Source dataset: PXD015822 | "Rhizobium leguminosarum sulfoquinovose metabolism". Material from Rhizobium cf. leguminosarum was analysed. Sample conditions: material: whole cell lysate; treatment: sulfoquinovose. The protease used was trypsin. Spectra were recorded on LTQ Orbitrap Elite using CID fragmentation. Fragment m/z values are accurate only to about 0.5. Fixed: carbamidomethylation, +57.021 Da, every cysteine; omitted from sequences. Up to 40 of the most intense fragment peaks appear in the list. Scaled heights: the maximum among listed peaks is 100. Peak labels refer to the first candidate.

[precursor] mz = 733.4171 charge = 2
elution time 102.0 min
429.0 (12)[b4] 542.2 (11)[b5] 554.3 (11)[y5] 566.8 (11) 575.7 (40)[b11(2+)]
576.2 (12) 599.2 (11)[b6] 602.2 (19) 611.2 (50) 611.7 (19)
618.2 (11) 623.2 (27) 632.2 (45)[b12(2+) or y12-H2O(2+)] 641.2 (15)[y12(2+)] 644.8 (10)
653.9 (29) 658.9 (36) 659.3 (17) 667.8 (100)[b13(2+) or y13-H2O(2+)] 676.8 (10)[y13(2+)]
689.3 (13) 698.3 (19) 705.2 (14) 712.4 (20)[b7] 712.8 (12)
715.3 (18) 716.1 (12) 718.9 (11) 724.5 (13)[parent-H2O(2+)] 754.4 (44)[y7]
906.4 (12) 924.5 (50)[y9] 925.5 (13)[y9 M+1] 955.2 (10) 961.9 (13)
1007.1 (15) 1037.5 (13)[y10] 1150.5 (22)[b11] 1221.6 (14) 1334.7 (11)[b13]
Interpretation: LADEIGLSITHLAL
Match confidence: 65%
Other possibilities: LADEIGISITHLAL (35%)